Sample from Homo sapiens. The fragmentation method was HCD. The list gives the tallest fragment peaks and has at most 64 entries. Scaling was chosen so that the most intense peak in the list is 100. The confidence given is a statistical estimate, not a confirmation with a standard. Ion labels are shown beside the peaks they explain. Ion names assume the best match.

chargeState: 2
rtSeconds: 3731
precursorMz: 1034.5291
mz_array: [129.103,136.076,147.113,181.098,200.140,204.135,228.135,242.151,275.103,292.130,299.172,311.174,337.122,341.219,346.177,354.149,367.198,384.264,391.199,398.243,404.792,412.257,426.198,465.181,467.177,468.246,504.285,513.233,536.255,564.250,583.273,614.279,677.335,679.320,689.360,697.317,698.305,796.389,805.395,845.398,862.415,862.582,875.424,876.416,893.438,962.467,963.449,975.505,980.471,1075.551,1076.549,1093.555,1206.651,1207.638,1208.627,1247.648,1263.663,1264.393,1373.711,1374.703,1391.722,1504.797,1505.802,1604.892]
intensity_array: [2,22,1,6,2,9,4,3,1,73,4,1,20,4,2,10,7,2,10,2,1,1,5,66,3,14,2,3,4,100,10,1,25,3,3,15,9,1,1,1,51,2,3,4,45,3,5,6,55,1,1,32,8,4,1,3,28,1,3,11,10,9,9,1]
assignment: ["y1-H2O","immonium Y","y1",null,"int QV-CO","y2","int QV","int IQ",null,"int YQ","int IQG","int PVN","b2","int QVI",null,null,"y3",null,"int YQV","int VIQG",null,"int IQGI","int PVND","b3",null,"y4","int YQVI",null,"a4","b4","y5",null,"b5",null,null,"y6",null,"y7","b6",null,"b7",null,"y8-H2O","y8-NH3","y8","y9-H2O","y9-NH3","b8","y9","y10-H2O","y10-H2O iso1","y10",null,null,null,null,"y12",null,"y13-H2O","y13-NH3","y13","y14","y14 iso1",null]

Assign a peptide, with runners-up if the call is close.
(ac)-MYQVIQGIISPVNDTYGK
Certainty: firm

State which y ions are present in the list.
y1, y2, y3, y4, y5, y6, y7, y8, y9, y10, y12, y13 and y14.

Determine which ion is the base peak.
What appears at m/z 564.250 is b4, namely the first 4 residues (MYQV), charge 1+.